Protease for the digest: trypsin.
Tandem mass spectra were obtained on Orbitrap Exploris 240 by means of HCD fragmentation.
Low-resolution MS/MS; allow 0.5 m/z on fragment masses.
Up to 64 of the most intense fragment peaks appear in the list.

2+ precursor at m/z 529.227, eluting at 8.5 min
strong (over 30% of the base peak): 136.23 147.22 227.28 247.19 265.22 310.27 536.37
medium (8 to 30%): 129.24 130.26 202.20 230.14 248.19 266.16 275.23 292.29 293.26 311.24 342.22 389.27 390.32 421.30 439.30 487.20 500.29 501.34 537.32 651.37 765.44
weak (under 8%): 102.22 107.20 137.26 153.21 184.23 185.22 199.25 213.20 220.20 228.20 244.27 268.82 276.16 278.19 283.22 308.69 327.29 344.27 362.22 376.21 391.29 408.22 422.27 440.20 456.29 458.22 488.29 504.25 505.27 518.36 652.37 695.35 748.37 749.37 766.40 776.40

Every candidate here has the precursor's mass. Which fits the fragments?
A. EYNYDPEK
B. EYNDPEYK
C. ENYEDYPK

B, i.e. EYNDPEYK. The matched b and y ions number 7 for A, 9 for B and 4 for C.

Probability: 99%
Ions assigned: [(102.22, "a1"), (129.24, "y1-H2O"), (136.23, "Y immonium"), (147.22, "y1"), (265.22, "a2"), (275.23, "b2-H2O"), (292.29, "y2-H2O"), (310.27, "y2"), (389.27, "b3-H2O"), (390.32, "b3-NH3"), (391.29, "b3-NH3 13C"), (421.30, "y3-H2O"), (439.30, "y3"), (504.25, "b4-H2O"), (518.36, "y4-H2O"), (536.37, "y4"), (537.32, "y4 13C"), (651.37, "y5"), (652.37, "y5 13C"), (765.44, "y6"), (766.40, "y6 13C")]